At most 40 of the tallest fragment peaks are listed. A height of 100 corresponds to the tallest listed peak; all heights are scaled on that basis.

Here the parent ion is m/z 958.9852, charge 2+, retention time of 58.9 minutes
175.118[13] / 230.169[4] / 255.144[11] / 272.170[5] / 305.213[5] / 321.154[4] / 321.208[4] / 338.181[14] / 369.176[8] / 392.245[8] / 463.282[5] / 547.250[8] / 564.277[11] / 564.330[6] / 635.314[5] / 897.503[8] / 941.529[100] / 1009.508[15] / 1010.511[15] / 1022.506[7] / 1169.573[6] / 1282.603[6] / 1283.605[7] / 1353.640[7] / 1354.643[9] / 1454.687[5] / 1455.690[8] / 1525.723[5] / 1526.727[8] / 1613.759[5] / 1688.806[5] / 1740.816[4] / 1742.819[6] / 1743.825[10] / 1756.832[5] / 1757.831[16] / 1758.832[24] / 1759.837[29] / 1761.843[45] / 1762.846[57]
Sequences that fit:
  [+304.2071]-SATAGSEGGFLAPEYR (secure)
Mods: a TMTpro tag on the N-terminus
Calculated mass: 1915.9600 Da
Bond coverage: 11 of 15
Protein's organism: Homo sapiens
Measured neutral mass: 1915.956 Da
Stretches of unproven order: G5-E7, P13-E14
Peak labels:
- y1, 175.118
- whole tag, 305.213
- y2-NH3, 321.154
- y2, 338.181
- b1, 392.245
- b2, 463.282
- y4-NH3, 547.250
- y4, 564.277
- b3, 564.330
- y5, 635.314
- y9, 1009.508
- y9 iso1, 1010.511
- b9, 1022.506
- b10, 1169.573
- y12, 1282.603
- y12 iso1, 1283.605
- y13, 1353.640
- y13 iso1, 1354.643
- y14, 1454.687
- y14 iso1, 1455.690
- y15, 1525.723
- y15 iso1, 1526.727

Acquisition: Biological source: Homo sapiens. Digestion protease: trypsin.